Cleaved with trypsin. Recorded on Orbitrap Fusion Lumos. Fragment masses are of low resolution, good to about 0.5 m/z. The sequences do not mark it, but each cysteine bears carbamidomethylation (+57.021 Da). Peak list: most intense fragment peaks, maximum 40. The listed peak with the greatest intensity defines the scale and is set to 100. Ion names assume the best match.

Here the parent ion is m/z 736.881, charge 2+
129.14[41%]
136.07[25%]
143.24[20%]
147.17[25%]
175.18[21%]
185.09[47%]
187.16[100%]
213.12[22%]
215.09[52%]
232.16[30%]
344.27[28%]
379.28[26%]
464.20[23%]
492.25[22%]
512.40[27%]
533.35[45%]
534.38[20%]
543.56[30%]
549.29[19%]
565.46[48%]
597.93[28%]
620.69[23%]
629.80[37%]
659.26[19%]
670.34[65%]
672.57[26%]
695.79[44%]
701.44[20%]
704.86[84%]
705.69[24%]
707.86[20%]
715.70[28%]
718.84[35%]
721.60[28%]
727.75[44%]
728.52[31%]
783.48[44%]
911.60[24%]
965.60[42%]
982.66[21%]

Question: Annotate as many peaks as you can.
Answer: {"y(1)": 175.18, "a(2)": 187.16, "b(2)": 215.09, "y(2)": 232.16, "b(3)": 344.27, "y(5)": 533.35, "y(5) 13C": 534.38, "y(10)(2+)": 565.46, "y(11)(2+)": 629.80, "y(6)": 670.34, "p-18(2+)": 727.75, "y(7)": 783.48, "y(8)": 911.60, "y(9)": 982.66}

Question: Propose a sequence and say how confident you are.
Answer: TLEM(+15.99)AQLHSTLGR (prob. 99%)

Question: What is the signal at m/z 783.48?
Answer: The peak at m/z 783.48 comes from y(7), that is, the last 7 residues (LHSTLGR), charge 1+.

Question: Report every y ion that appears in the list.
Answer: y1, y2, y5, y6, y7, y8, y9, y10 and y11.

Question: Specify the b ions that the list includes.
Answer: b2 and b3.

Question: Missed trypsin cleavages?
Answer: No missed sites.